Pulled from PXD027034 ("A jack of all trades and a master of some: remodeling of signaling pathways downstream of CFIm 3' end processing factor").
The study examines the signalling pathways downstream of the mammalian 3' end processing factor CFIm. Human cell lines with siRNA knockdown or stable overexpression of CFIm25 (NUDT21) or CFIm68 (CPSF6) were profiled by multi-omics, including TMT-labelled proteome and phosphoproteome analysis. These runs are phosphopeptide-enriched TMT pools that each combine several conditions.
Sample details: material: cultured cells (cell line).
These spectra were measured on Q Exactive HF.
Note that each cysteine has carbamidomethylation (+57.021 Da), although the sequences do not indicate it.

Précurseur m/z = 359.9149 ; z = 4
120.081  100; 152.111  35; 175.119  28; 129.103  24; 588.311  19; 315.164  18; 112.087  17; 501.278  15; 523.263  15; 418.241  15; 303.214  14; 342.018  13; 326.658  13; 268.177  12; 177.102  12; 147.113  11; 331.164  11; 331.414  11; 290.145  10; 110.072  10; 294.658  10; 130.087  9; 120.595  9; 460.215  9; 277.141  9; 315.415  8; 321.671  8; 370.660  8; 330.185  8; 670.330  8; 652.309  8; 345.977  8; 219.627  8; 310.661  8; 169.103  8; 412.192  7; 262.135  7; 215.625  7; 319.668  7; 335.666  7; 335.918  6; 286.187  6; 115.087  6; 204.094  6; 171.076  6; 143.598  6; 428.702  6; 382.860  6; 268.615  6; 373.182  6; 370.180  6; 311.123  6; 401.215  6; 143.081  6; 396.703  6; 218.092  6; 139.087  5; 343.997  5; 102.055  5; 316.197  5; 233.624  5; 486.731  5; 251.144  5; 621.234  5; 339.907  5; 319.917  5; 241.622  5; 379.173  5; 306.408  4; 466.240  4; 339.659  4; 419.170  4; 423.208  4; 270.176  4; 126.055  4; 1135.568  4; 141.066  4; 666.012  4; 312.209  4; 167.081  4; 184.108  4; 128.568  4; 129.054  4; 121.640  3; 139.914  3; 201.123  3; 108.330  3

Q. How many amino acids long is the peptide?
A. A total of 11 residues.

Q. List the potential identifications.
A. KRS(ph)EGFSM(ox)DRK (95%)

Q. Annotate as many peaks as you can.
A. 102.055 [imm(E)], 112.087 [imm(R-NH3)], 120.081 [imm(F)], 129.103 [y1-H2O], 130.087 [y1-NH3], 143.598 [y2-NH3 2+], 147.113 [y1], 152.111 [y2 2+], 218.092 [b3-NH3 2+], 268.177 [b2-NH3], 286.187 [y2-NH3], 294.658 [y5-CH4SO 2+], 303.214 [y2], 311.123 [b5-NH3 2+], 326.658 [y5 2+], 396.703 [y7-CH4SO 2+], 401.215 [y3-NH3], 418.241 [y3], 419.170 [int M(ox)DR], 428.702 [y7 2+], 501.278 [y4-CH4SO], 588.311 [y5-CH4SO], 621.234 [b5-NH3], 652.309 [y5]

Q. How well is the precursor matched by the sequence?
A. m/z calculated: 359.9143. Resulting error: +1.8 ppm.

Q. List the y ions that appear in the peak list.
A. y1, y2, y3, y5 and y7.